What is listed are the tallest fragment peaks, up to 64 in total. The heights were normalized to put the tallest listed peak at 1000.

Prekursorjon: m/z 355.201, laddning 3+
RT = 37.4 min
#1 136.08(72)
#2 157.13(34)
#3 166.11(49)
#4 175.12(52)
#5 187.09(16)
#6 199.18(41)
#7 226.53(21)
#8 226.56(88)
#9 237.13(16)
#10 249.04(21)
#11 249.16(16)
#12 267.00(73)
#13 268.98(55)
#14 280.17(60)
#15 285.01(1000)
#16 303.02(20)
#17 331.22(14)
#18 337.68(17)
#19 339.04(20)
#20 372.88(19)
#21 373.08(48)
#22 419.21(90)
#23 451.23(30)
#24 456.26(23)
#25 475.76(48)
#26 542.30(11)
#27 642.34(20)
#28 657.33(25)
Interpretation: LLYDLDRR
Confidence in the match: confident
Modifications: none
Calculated monoisotopic mass: 1062.5822 Da
Bond coverage: 6 of 7
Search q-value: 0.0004
Residues whose order the peaks leave open: L5-D6
Matched peaks: 136.08: imm Y, 166.11: y2^2, 175.12: y1, 199.18: a2, 280.17: y4^2, 331.22: y2, 337.68: y5^2, 419.21: y6^2, 475.76: y7^2, 542.30: y4-NH3, 657.33: y5-NH3

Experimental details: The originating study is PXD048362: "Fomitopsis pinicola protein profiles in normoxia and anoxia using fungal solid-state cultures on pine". Organism(s): Fomitopsis pinicola. Digestion protease: trypsin. MS used: Orbitrap Exploris 480.